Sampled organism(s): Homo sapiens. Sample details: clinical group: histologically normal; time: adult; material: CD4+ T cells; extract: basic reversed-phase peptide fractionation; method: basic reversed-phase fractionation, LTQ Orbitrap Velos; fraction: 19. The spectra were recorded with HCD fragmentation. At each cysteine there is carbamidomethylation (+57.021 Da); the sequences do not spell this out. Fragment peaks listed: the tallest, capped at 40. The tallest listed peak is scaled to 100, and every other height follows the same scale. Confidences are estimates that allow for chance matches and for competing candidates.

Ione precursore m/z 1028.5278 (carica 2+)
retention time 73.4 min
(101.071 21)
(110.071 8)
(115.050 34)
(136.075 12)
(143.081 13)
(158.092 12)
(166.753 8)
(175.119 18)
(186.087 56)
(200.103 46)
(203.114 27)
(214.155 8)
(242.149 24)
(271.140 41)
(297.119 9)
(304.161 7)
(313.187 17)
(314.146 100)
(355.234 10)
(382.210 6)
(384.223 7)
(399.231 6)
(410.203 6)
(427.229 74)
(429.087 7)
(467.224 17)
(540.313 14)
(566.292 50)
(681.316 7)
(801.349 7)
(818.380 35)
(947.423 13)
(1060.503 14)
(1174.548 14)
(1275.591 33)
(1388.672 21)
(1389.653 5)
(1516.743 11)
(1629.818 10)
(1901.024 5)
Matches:
1. [+43.0058]-AAQLLQLTNLEHDVYER - 99%
Precursor error: +1.2 ppm; Bond coverage: 16 of 16; Precursor neutral mass: 2055.041 Da; Residues whose order the peaks leave open: none
Peaks accounted for:
y1	175.119
y2	304.161
y3	467.224
y4	566.292
y5	681.316
y6	818.380
y7	947.423
y8	1060.503
y9	1174.548
y10	1275.591
y11	1388.672
y12	1516.743
y13	1629.818
b1	115.050
b2	186.087
b3	314.146
b4	427.229
b5	540.313
y6-NH3	801.349
b3-NH3	297.119
b4-NH3	410.203
a2	158.092
a4	399.231
internal-AQ	200.103
internal-QL-CO	214.155
internal-QL	242.149
internal-AQL	313.187
internal-QLL	355.234
imm(Q)	101.071
imm(H)	110.071
imm(Y)	136.075